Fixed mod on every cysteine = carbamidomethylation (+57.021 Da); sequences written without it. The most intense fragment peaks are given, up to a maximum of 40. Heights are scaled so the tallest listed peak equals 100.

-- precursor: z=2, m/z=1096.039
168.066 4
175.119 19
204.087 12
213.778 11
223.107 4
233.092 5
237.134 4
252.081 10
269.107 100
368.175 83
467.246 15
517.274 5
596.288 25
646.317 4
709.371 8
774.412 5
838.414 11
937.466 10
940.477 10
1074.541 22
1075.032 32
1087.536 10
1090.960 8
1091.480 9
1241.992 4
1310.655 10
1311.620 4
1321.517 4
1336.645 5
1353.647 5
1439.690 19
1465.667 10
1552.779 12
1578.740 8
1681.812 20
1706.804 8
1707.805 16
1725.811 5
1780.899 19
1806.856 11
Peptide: MHVVEIEMNK[Carbamyl]YKENLDR
Estimated probability: 0.85
Modified residues: carbamylation on K10
Intensity explained: 56%
Taxon: Dreissena polymorpha
Observed mass: 2190.063 Da
Fragment ions:
ion	m/z
y(1)	175.119
int. HV	237.134
b(2)	269.107
b(3)	368.175
b(4)	467.246
y(4)	517.274
b(5)	596.288
y(5)	646.317
b(6)	709.371
y(6)	774.412
b(7)	838.414
y(10)-NH3	1336.645
y(11)-NH3	1465.667
y(13)-H2O	1706.804
y(13)-NH3	1707.805
y(14)-NH3	1806.856

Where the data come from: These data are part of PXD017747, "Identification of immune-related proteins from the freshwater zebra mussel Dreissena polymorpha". The sample comes from Dreissena polymorpha. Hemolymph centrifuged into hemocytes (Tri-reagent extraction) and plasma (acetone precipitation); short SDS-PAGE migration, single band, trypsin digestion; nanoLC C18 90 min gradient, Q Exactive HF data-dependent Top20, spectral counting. enzyme=trypsin. The instrument in this experiment was Q Exactive HF.